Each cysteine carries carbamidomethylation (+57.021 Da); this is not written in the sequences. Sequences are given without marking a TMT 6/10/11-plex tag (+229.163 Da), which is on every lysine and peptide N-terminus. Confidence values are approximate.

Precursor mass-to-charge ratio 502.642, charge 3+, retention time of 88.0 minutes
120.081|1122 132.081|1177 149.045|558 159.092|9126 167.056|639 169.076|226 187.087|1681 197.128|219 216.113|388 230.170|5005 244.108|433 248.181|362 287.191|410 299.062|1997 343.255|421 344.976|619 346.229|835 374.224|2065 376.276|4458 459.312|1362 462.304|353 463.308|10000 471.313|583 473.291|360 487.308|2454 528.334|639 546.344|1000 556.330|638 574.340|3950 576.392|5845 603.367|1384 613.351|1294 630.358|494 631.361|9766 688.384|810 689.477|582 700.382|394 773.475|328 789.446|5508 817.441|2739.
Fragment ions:
mz,ion
376.276,y1
463.308,y2
576.392,y3
689.477,y4
287.191,b1
374.224,b2
487.308,b3
574.340,b4
631.361,b5
817.441,b6
556.330,b4-H2O
613.351,b5-H2O
346.229,a2
459.312,a3
546.344,a4
603.367,a5
789.446,a6
216.113,internal-GW-CO
244.108,internal-GW
159.092,W immonium
230.170,whole tag
ID: GSLSGWILSK, high, 99%
Modified residues: only the fixed ones; Molecular formula: C64[13C]8H118N14[15N]2O18; Theoretical neutral mass: 1504.9019 Da; From protein: Calnexin (Canx, P35564); Position in protein: 79-88; Organism: Mus musculus; Order not fixed by the main ion series: none

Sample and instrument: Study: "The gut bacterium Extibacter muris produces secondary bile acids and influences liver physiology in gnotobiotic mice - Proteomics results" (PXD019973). The specimen is from Mus musculus. Sample details: material: liver. The protein sample was treated with trypsin for digestion. The mass spectrometer used for acquisition was Q Exactive HF.